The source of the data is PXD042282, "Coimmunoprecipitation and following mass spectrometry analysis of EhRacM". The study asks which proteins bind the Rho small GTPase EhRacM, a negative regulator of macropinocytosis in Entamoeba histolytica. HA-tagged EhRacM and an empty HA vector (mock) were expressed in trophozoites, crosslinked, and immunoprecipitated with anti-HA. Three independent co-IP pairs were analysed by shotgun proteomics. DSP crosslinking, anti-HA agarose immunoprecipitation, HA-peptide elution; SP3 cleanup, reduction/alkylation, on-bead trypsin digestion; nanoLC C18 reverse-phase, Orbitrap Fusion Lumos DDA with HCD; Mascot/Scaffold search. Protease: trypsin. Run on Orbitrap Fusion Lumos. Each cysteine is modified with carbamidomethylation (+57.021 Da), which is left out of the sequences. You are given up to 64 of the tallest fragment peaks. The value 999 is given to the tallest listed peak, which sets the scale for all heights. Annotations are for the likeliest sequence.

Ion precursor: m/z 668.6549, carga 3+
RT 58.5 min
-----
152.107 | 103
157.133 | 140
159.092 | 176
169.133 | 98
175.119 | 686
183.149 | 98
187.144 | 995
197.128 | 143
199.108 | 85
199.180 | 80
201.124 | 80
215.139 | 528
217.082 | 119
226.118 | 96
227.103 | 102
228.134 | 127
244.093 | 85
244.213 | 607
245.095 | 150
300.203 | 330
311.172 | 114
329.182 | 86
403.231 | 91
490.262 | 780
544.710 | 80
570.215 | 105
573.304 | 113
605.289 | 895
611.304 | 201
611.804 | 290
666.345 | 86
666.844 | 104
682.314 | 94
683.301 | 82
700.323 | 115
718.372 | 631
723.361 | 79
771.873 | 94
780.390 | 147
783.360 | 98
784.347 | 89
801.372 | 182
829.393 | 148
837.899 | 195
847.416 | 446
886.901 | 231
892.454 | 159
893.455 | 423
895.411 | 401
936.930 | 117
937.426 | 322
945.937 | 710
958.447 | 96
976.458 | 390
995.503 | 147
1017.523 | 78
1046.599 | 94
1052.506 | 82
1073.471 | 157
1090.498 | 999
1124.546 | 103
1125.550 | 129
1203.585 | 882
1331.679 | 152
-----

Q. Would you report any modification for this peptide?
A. The answer is no.

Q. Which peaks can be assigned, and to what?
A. y1 (175.119) | a2 (187.144) | b2-18 (197.128) | internal SL (201.124) | b2 (215.139) | internal TD (217.082) | internal LN (228.134) | internal NE (244.093) | y3 (403.231) | y4 (490.262) | y5 (605.289) | y11^2 (666.345) | y11^2 isotope (666.844) | y6 (718.372) | y12^2 (723.361) | y13-17^2 (771.873) | y13^2 (780.390) | b7-18 (783.360) | b7-17 (784.347) | b7 (801.372) | y14^2 (837.899) | y7 (847.416) | y15-17^2 (886.901) | y15^2 (895.411) | y16-18^2 (936.930) | y16-17^2 (937.426) | y16^2 (945.937) | y8-18 (958.447) | y8 (976.458) | y9-17 (1073.471) | y9 (1090.498) | y10 (1203.585) | y11 (1331.679)

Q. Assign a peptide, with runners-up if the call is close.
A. ITDDNNKLNEEIDSLDR (99%)

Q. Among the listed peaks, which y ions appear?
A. y1, y3, y4, y5, y6, y7, y8, y9, y10, y11, y12, y13, y14, y15 and y16.

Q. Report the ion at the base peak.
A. At m/z 1090.498: y9, corresponding to the last 9 residues (NEEIDSLDR), charge 1+.